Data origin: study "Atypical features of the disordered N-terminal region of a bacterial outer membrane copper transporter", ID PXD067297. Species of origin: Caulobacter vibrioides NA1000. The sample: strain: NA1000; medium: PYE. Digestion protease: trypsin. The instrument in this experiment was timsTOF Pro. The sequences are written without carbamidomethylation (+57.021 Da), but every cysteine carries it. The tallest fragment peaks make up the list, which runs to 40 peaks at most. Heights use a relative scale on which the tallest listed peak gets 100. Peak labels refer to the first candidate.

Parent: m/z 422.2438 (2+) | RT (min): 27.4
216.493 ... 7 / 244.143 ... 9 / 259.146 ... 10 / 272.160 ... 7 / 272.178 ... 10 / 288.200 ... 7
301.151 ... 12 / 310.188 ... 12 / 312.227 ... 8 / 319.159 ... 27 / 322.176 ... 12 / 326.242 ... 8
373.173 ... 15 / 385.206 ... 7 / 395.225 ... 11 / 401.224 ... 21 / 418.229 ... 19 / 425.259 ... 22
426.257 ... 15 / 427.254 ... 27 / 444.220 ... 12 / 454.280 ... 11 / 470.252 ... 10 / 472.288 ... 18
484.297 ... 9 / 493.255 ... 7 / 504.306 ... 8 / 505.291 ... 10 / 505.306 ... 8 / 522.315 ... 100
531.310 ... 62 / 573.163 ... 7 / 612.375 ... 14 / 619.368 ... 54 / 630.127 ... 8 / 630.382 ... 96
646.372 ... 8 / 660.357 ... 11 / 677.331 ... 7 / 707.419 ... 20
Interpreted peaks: 288.20 -> y2 +LR, 425.26 -> y3 +H, 522.32 -> y4 +P, 619.37 -> y5 +P, 310.19 -> y5^2, 322.18 -> b3 +[Gln->pyro-Glu]-QLP, 504.31 -> y4-H2O, 505.29 -> y4-NH3
Ranking:
* [Gln->pyro-Glu]-QLPPHLR [95%]
PTMs: cyclisation to pyroglutamate on the N-terminus
Calculated mass: 842.4763 Da
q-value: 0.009
From protein: Membrane fusion protein (MFP) family protein (rsaE, A0A0H3C6E1)
Taxon: Caulobacter vibrioides
Measured neutral mass: 842.473 Da
Probably mixed in: TLVLVDGK [z=2] - 319.16 -> y3, 418.23 -> y4, 531.31 -> y5, 630.38 -> y6